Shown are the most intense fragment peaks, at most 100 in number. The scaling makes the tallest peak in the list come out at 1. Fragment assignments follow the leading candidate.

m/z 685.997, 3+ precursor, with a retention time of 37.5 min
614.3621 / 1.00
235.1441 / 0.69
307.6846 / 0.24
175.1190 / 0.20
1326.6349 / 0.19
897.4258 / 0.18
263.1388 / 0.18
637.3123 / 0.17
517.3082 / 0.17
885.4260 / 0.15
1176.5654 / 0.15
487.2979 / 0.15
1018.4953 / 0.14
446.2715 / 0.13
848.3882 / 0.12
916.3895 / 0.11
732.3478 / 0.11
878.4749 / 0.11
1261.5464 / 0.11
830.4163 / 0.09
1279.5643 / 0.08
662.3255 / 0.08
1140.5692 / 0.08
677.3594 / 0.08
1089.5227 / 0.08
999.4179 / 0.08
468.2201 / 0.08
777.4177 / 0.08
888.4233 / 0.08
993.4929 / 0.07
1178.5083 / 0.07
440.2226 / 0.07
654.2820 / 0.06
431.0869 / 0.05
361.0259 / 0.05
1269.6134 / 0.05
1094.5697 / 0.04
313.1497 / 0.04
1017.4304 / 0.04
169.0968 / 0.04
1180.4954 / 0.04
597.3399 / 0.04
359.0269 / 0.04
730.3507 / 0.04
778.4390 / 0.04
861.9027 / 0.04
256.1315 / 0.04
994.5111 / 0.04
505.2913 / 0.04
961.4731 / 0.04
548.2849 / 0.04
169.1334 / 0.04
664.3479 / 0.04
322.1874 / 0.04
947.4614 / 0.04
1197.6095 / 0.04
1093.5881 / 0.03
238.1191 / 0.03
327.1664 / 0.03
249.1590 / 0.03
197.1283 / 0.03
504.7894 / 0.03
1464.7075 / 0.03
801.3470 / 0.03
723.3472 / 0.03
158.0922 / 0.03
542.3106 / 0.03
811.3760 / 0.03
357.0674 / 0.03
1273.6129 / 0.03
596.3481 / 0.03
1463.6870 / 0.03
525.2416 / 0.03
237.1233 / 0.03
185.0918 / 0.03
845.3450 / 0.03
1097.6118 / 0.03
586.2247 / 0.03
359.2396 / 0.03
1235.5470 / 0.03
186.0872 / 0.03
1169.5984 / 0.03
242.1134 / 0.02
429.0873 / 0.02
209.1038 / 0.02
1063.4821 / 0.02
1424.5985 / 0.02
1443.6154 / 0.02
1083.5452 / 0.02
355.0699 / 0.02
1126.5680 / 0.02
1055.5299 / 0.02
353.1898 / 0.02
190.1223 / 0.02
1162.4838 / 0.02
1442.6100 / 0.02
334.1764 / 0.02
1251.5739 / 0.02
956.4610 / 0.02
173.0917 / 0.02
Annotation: 175.1190: y1; 359.2396: y3; 446.2715: y4; 517.3082: y5; 614.3621: y6; 307.6846: y6²⁺; 777.4177: y7; 878.4749: y8; 993.4929: y9; 1140.5692: y10; 1269.6134: y11; 1326.6349: y12; 1463.6870: y13; 732.3478: y13²⁺; 811.3760: y15²⁺; 861.9027: y16²⁺; 897.4258: y17²⁺; 263.1388: b2; 334.1764: b3; 730.3507: b7; 1063.4821: b10; 1178.5083: b11; 1279.5643: b12; 1442.6100: b13; 158.0922: y1-NH3; 596.3481: y6-H2O; 597.3399: y6-NH3; 723.3472: y13-H2O²⁺; 888.4233: y17-H2O²⁺; 1261.5464: b12-H2O; 1424.5985: b13-H2O; 235.1441: a2; 169.0968: internal PA; 173.0917: internal AT; 209.1038: internal AH; 327.1664: internal PASA; 1443.6154: b13+i
Sequences that fit: {"YVATSAHGEFDTYPASAIR": "near certain, 99%"}
Modifications: none; Intensity explained: 58%; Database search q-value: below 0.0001; Source protein: Secreted protein (Partial match) (FRAAL4360, Q0RHM4); Protein positions: 184-202; Residues the ladder does not order: Y1-V2, S5-A6, A17-I18

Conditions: Derived from Frankia alni ACN14a. Conditions of this sample: strain: ACN14a. Protease: trypsin. Recorded on Q Exactive.